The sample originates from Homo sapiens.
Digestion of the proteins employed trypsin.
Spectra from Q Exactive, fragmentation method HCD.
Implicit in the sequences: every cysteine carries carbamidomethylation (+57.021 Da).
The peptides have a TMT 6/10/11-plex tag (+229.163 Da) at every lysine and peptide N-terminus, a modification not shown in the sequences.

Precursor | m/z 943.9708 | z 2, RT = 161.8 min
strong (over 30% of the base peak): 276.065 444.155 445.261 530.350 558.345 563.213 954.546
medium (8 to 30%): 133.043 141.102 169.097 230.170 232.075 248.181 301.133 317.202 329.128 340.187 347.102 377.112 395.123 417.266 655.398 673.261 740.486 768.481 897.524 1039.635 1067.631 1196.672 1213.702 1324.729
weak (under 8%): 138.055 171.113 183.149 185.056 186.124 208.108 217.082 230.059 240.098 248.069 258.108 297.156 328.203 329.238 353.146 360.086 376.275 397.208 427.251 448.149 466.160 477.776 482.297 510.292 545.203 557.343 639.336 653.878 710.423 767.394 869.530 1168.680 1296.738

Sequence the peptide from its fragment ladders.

In neutral form, the 2+ precursor at m/z 943.9708 has a mass of 1885.927 Da.

y series, C-terminal residue first, counted from water plus a proton (19.018):
y? 395.123: +376.105 = an open gap
y? 466.160: +71.037 = A
y? 563.213: +97.053 = P
The whole peptide (MH+) lies 1323.72 above the last y ion, matching an open gap

With a proton (1.007) as the starting point, the b ladder from the N-terminus reads:
b1 317.202: +316.195 = S with the terminal +229.16
b2 445.261: +128.059 = Q
b3 558.345: +113.084 = L/I
b4 655.398: +97.053 = P
b5 768.481: +113.083 = L/I
b6 897.524: +129.043 = E
b7 954.546: +57.022 = G
b8 1067.631: +113.085 = L/I
b9 1196.672: +129.041 = E
b10 1324.729: +128.057 = Q

So far the sequence reads SQLPLEGLEQPA<gap 376.105>, with masses in place of the unread parts. Leu and Ile weigh the same, so both are written L.

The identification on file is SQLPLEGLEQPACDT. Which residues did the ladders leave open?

The gap of 376.105 is C[+57.0215]DT, calculated 376.105.
Peptide mass: 1885.929 Da (calculated).

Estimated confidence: 99%
Ions assigned: 133.043 is imm(C(cam)) | 141.102 is int. PA-CO | 169.097 is int. PA | 171.113 is int. GL | 217.082 is y2-H2O | 230.170 is intact tag | 232.075 is int. AC | 240.098 is int. EQ-H2O | 248.069 is int. CD-CO | 258.108 is int. EQ | 276.065 is int. CD | 297.156 is int. QPA | 317.202 is b1 | 329.128 is int. PAC | 340.187 is int. PLE | 347.102 is int. ACD | 377.112 is y3-H2O | 395.123 is y3 | 397.208 is int. PLEG | 417.266 is a2 | 427.251 is b2-H2O | 444.155 is int. PACD | 445.261 is b2 | 448.149 is y4-H2O | 466.160 is y4 | 510.292 is int. PLEGL | 530.350 is a3 | 545.203 is y5-H2O | 558.345 is b3 | 563.213 is y5 | 639.336 is int. PLEGLE | 655.398 is b4 | 673.261 is y6-H2O | 740.486 is a5 | 768.481 is b5 | 869.530 is a6 | 897.524 is b6 | 954.546 is b7 | 1039.635 is a8 | 1067.631 is b8 | 1168.680 is a9 | 1196.672 is b9 | 1296.738 is a10 | 1324.729 is b10